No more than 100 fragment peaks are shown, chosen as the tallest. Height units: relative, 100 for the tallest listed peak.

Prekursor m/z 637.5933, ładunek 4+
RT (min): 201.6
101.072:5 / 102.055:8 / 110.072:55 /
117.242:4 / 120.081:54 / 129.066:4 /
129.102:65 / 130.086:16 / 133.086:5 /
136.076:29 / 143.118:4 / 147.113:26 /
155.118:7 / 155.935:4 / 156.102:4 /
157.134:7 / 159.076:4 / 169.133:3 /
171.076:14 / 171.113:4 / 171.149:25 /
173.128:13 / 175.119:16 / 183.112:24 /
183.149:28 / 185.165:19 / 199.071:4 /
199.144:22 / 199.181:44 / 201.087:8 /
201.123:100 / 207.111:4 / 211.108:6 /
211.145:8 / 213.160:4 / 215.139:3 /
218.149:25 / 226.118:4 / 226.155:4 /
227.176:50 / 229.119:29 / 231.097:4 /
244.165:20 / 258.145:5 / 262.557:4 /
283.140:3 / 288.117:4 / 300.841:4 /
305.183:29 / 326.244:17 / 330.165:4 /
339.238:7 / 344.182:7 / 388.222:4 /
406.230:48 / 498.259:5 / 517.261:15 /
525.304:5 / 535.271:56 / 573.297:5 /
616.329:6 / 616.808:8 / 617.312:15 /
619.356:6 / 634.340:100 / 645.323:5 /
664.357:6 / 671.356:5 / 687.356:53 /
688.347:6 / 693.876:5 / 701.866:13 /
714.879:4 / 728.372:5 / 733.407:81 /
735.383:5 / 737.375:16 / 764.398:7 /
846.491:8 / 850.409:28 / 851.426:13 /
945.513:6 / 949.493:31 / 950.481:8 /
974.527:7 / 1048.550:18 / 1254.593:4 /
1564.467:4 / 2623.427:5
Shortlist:
1. EVPLKDAKEYAESIGAIVVETSAK	highly likely, 90%
Molecular formula: C113H187N27O39 | Protein: Ras-related protein Rab-31 (RAB31, Q13636) | Protein positions: 128-151 | Taxon: Homo sapiens | Observed mass: 2546.344 Da | Residues whose order the peaks leave open: E1-V2, P3-E12, S13-A16
Identified fragments:
m/z 147.11: y1
m/z 218.15: y2
m/z 305.18: y3
m/z 406.23: y4
m/z 535.27: y5
m/z 634.34: y6
m/z 733.41: y7
m/z 846.49: y8
m/z 229.12: b2
m/z 687.36: b12²⁺
m/z 851.43: b16²⁺
m/z 129.10: y1-H2O
m/z 130.09: y1-NH3
m/z 388.22: y4-H2O
m/z 517.26: y5-H2O
m/z 616.33: y6-H2O
m/z 617.31: y6-NH3
m/z 211.11: b2-H2O
m/z 664.36: b6-H2O
m/z 102.06: a1
m/z 201.12: a2
m/z 101.07: int(GA-CO)
m/z 129.07: int(GA)
m/z 143.12: int(IG-CO)
m/z 159.08: int(SA)
m/z 171.11: int(IG)
m/z 171.15: int(VV-CO)
m/z 183.15: int(PL-CO)
m/z 185.17: int(IV-CO)
m/z 199.14: int(VV)
m/z 201.09: int(AE)
m/z 211.15: int(PL)
m/z 213.16: int(IV)
m/z 231.10: int(ET)
m/z 258.15: int(KE)
m/z 288.12: int(AES)
m/z 330.17: int(ESI)
m/z 339.24: int(PLK)
m/z 525.30: int(PLKDA)
m/z 136.08: immonium Y

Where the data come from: The sample was sourced from Homo sapiens. Sample details: material: peripheral blood mononuclear cells; treatment: untreated control; extract: cytoplasmic proteins; method: LC-MS/MS, Q Exactive. Proteolytic enzyme: trypsin. Precursor fragmentation: HCD.